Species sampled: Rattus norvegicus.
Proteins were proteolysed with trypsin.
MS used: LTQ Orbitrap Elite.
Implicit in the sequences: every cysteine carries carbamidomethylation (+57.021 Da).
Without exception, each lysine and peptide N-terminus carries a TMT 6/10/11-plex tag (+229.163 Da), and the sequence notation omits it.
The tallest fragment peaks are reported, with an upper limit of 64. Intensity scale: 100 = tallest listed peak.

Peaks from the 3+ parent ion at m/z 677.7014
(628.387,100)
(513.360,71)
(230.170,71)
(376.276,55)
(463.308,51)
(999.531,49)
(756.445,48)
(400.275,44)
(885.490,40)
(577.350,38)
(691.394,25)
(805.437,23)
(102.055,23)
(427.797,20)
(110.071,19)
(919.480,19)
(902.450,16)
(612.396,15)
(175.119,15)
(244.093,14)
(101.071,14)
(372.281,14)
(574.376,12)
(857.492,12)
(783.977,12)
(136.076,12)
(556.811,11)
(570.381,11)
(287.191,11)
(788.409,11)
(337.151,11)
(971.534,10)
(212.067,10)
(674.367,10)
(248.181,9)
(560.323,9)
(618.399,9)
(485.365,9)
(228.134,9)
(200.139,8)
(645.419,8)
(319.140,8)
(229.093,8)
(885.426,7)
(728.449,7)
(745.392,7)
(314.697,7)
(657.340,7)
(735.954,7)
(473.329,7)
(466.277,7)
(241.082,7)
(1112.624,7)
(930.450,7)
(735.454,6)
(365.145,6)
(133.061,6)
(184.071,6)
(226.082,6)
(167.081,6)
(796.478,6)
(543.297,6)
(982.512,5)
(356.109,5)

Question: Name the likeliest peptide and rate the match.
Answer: GLLDQENLNNNNSK, probability 0.99

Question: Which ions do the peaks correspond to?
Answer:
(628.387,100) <b4>
(513.360,71) <b3>
(230.170,71) <whole tag>
(376.276,55) <y1>
(463.308,51) <y2>
(999.531,49) <b7>
(756.445,48) <b5>
(400.275,44) <b2>
(885.490,40) <b6>
(577.350,38) <y3>
(691.394,25) <y4>
(805.437,23) <y5>
(102.055,23) <E immonium>
(427.797,20) <unassigned>
(110.071,19) <unassigned>
(919.480,19) <y6>
(902.450,16) <y6-NH3>
(612.396,15) <unassigned>
(175.119,15) <unassigned>
(244.093,14) <internal-DQ>
(101.071,14) <Q immonium>
(372.281,14) <a2>
(574.376,12) <unassigned>
(857.492,12) <a6>
(783.977,12) <unassigned>
(136.076,12) <unassigned>
(556.811,11) <unassigned>
(570.381,11) <unassigned>
(287.191,11) <b1>
(788.409,11) <y5-NH3>
(337.151,11) <unassigned>
(971.534,10) <a7>
(212.067,10) <unassigned>
(674.367,10) <y4-NH3>
(248.181,9) <unassigned>
(560.323,9) <y3-NH3>
(618.399,9) <unassigned>
(485.365,9) <a3>
(228.134,9) <internal-NL>
(200.139,8) <internal-NL-CO>
(645.419,8) <unassigned>
(319.140,8) <unassigned>
(229.093,8) <internal-NN>
(885.426,7) <unassigned>
(728.449,7) <a5>
(745.392,7) <unassigned>
(314.697,7) <unassigned>
(657.340,7) <unassigned>
(735.954,7) <unassigned>
(473.329,7) <unassigned>
(466.277,7) <unassigned>
(241.082,7) <unassigned>
(1112.624,7) <b8>
(930.450,7) <unassigned>
(735.454,6) <unassigned>
(365.145,6) <unassigned>
(133.061,6) <unassigned>
(184.071,6) <unassigned>
(226.082,6) <unassigned>
(167.081,6) <unassigned>
(796.478,6) <unassigned>
(543.297,6) <unassigned>
(982.512,5) <b7-NH3>
(356.109,5) <unassigned>

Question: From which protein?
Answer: protein-serine/threonine phosphatase (Ssh1, A0A8I6B0P9), residues 612 to 625.